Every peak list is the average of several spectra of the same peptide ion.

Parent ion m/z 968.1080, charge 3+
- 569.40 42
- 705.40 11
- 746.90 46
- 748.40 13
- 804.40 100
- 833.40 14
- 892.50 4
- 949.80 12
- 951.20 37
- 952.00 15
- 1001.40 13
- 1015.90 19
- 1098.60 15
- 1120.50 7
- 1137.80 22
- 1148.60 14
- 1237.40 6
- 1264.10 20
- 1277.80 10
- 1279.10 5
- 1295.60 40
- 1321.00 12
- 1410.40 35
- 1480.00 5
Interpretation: EAGDISWIEFFDPEEPSPEFSFAGAK
How sure: 60%
Runners-up: none of these (confidence 40%)
Annotation:
y11 2+ 569.40
y14 2+ 746.90
y15 2+ 804.40
y17 2+ 951.20
b9 1001.40
y18 2+ 1015.90
y11 1137.80
b10 1148.60
b22 2+ 1279.10
b11 1295.60
b12 1410.40

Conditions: The sample derives from Schizosaccharomyces pombe. The fragments were produced by CID. Fragments were measured at unit resolution, so match them within 0.5 m/z.